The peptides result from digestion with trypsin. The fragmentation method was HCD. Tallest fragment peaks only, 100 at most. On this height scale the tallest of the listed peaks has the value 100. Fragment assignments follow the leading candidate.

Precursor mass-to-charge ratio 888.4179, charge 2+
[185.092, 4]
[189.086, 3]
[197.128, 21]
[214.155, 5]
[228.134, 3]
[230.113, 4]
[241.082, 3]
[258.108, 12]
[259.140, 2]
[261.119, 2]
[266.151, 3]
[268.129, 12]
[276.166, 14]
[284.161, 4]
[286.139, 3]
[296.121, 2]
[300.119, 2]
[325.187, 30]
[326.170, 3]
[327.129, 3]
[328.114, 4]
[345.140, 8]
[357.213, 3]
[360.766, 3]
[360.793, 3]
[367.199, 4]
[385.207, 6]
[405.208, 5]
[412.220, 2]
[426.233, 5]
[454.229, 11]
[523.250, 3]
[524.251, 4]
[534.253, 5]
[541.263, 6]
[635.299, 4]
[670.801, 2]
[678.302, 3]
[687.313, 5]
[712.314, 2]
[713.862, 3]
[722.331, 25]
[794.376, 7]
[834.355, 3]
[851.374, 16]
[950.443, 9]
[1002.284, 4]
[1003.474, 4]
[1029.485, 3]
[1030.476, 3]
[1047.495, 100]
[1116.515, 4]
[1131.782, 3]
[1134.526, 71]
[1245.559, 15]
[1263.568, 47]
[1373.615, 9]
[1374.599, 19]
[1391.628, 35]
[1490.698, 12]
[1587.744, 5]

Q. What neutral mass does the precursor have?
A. Result 1774.821 Da; calc: (m/z − 1.00728) × 2.

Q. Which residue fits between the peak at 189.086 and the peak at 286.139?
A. A residue mass of 97.053, that of proline (P), matches the observed gap of 97.053.

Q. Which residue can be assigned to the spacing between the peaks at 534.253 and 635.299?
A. A residue mass of 101.048, that of threonine (T), matches the observed gap of 101.046.

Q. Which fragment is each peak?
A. 276.17 y2 +TR, 405.21 y3 +E, 534.25 y4 +E, 635.30 y5 +T, 722.33 y6 +S, 851.37 y7 +E, 950.44 y8 +V, 1047.50 y9 +P, 524.25 y9²⁺, 1134.53 y10 +S, 1263.57 y11 +E, 1391.63 y12 +Q, 1490.70 y13 +V, 1587.74 y14 +P, 794.38 y14²⁺, 189.09 b2 +TS, 286.14 b3 +P, 385.21 b4 +V, 259.14 y2-NH3, 834.36 y7-NH3, 1029.49 y9-H2O, 1030.48 y9-NH3, 1116.52 y10-H2O, 1245.56 y11-H2O, 1373.62 y12-H2O, 1374.60 y12-NH3, 687.31 y12-H2O²⁺, 268.13 b3-H2O, 367.20 b4-H2O, 712.31 b7-NH3, 357.21 a4, 185.09 internal SP, 197.13 internal PV, 228.13 internal VQ, 230.11 internal QE-CO, 258.11 internal QE, 266.15 internal SPV-H2O, 284.16 internal SPV, 325.19 internal PVQ, 326.17 internal PVE, 327.13 internal QES-H2O, 345.14 internal QES, 412.22 internal SPVQ, 454.23 internal PVQE, 541.26 internal PVQES

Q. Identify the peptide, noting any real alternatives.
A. TSPVQESPVESTEETR - 0.99

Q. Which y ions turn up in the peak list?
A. y2, y3, y4, y5, y6, y7, y8, y9, y10, y11, y12, y13 and y14.

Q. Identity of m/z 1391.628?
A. You are looking at y12 at m/z 1391.628, which corresponds to the last 12 residues (QESPVESTEETR), charge 1+.

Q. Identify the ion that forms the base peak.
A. Assignment for m/z 1047.495: y9, i.e. the last 9 residues (PVESTEETR), charge 1+.